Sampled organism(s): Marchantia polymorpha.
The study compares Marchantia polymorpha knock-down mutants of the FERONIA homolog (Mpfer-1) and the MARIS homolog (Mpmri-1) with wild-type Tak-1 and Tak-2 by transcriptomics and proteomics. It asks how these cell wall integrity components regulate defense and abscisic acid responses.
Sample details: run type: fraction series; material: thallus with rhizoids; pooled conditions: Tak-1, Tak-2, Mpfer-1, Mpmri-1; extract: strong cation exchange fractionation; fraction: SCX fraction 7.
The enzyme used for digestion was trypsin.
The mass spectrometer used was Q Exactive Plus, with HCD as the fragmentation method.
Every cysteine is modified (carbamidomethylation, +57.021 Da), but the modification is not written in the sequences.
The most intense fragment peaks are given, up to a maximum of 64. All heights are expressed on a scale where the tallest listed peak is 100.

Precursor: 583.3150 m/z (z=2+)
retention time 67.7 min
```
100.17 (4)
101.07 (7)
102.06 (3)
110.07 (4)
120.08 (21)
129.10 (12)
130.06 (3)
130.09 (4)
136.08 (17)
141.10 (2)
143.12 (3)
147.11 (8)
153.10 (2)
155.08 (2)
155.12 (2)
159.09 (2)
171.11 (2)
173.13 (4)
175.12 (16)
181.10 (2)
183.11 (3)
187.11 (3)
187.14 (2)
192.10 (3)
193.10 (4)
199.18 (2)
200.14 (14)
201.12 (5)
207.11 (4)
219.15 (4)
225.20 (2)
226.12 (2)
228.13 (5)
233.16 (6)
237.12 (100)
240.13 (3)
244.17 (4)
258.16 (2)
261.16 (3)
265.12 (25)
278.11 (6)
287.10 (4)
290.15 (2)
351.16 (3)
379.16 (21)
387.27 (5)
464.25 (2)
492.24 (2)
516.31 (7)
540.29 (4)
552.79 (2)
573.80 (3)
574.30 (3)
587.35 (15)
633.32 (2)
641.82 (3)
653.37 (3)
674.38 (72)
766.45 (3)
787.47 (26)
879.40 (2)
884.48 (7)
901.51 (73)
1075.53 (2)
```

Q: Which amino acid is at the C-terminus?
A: R (arginine).

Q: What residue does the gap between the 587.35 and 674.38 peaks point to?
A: Gap: 87.03 | Match: serine (S) | Residue mass: 87.03

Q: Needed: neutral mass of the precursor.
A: Taking the proton mass 1.00728 off the m/z and then multiplying by 2 gives 1164.615 Da.

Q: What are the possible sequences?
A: TYNISAELVR
Assignment confidence: 99%

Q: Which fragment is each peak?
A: imm(E) 102.06, imm(Y) 136.08, IS-CO internal 173.13, y1 175.12, IS-H2O internal 183.11, NI-CO internal 200.14, IS internal 201.12, NI internal 228.13, a2 237.12, b2 265.12, YN internal 278.11, a3 351.16, b3 379.16, y3 387.27, a4 464.25, b4 492.24, y4 516.31, p-H2O++ 574.30, y5 587.35, y6 674.38, y7 787.47, y8-NH3 884.48, y8 901.51

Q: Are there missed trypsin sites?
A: Count: 0.

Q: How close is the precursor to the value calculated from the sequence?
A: From the calculated m/z, 583.3142, an error of +1.3 ppm follows.